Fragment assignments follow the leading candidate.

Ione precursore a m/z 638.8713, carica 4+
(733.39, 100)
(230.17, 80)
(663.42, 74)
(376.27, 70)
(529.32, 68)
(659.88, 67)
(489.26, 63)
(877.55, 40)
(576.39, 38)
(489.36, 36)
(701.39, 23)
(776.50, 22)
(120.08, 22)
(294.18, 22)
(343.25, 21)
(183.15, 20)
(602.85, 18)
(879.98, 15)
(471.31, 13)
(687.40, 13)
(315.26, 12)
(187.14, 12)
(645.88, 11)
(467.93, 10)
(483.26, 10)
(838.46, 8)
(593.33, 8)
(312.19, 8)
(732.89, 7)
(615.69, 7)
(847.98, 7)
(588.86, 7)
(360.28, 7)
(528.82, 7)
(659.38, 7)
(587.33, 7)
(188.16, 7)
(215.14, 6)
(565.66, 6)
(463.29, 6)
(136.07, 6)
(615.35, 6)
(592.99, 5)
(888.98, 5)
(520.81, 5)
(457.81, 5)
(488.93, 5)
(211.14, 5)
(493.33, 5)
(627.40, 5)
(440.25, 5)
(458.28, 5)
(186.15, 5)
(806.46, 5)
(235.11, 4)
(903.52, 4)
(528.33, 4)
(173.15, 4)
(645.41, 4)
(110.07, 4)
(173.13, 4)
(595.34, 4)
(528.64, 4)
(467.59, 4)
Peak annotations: 376.27 = y1+, 489.36 = y2+, 576.39 = y3+, 663.42 = y4+, 776.50 = y5+, 877.55 = y6+, 343.25 = b1+, 471.31 = b2+, 528.33 = b3+, 529.32 = b6++, 602.85 = b7++, 659.88 = b8++, 733.39 = b9++, 838.46 = b11++, 888.98 = b12++, 645.41 = y4-H2O+, 463.29 = b5-NH3++, 520.81 = b6-NH3++, 879.98 = b12-H2O++, 315.26 = a1+, 183.15 = int. PL-CO, 187.14 = int. LT-CO, 211.14 = int. PL, 215.14 = int. LT, 294.18 = int. PLT-H2O, 312.19 = int. PLT, 587.33 = int. GGK[TMT6plex]D, 120.08 = imm(F), 230.17 = cleaved tag
Sequences that fit:
- [TMT6plex]-LQGGK[TMT6plex]DFNM[Oxidation]PLTISSLK[TMT6plex], probability 99%
Mods: a TMT 6/10/11-plex tag on the N-terminus, a TMT 6/10/11-plex tag on K5, oxidation on M9 and a TMT 6/10/11-plex tag on K17; Molecular formula: C106[13C]12H197N24[15N]3O32S; Calculated monoisotopic mass: 2551.4652 Da; Precursor mass error: -3.6 ppm

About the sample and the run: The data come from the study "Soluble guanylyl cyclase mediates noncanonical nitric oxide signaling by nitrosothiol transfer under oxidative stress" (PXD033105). Species listed for the study: Mus musculus and Rattus norvegicus. The digestion used trypsin. Note that the instrument was Q Exactive HF.